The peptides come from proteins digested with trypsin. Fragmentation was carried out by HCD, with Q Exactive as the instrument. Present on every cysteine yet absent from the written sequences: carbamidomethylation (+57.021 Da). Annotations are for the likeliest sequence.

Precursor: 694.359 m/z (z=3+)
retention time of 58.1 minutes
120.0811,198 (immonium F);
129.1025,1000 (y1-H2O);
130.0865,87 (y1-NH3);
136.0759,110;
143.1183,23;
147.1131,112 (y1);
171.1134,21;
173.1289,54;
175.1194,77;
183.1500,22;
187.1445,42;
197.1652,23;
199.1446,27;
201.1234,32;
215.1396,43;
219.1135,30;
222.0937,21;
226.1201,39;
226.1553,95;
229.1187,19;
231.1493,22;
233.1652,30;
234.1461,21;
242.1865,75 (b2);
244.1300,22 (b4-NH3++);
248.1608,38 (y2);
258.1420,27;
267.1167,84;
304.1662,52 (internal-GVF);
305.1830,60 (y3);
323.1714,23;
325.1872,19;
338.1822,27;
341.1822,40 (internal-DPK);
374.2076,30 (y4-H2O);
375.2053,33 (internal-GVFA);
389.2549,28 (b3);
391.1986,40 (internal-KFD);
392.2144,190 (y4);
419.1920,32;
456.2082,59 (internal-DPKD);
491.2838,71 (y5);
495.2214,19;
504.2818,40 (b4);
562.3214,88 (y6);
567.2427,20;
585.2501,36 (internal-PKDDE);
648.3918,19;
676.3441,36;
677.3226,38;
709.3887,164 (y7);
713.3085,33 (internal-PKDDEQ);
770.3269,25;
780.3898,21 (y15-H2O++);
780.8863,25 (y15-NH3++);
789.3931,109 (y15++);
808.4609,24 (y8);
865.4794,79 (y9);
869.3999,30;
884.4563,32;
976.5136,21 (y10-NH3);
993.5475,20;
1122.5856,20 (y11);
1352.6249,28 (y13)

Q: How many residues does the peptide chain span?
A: The peptide is 19 residues long.

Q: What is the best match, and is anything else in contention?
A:
1. LKFDPKDDEQGVFAVSGTK | 99%

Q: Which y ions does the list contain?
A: y1, y2, y3, y4, y5, y6, y7, y8, y9, y11, y13 and y15.